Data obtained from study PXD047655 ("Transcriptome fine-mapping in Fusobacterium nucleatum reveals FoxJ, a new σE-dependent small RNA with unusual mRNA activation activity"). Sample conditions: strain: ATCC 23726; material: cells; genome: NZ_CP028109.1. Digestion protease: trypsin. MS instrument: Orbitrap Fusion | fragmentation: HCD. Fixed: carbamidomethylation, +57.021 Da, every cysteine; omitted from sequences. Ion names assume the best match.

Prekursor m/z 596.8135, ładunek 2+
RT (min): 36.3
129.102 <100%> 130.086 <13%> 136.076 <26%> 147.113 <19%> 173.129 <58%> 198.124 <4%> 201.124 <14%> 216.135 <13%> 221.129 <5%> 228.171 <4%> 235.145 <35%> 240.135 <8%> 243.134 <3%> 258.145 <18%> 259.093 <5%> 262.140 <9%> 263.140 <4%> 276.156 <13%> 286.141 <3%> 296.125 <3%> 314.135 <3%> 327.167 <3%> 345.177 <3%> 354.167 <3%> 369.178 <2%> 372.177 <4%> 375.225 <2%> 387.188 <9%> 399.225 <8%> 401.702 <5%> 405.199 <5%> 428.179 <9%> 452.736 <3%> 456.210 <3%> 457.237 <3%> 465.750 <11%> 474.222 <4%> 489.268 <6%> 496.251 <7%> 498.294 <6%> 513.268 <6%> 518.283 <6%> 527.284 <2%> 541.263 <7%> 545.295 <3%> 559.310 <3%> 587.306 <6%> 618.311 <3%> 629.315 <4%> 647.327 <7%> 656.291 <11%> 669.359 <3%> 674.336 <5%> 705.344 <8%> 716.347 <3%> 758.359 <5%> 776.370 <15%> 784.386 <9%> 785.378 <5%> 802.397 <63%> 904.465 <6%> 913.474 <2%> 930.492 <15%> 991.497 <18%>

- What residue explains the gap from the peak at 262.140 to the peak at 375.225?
  Observed difference: 113.085. Matching residue: leucine or isoleucine (L/I). Residue mass: 113.084.

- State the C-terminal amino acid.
  The residue is lysine (K).

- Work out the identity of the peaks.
  129.102: y1-H2O
130.086: y1-NH3
136.076: immonium Y
147.113: y1
235.145: a2
262.140: y2
263.140: b2
296.125: int PSE-H2O
314.135: int PSE
375.225: y3
401.702: y7²⁺
428.179: int PSEN
465.750: y8²⁺
489.268: y4
541.263: int PSENL
618.311: y5
656.291: int PSENLD
705.344: y6
784.386: y7-H2O
802.397: y7
913.474: b8-H2O
930.492: y8

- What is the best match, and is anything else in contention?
  YVKPSENLDK (very strong, 99%)
Probably mixed in: SLSKEEIEEK (2+), giving b2 201.124, y2 276.156, y3 405.199, y4 518.283, b5 545.295, y5 647.327, b6 674.336, y6 776.370, y7 904.465, y8 991.497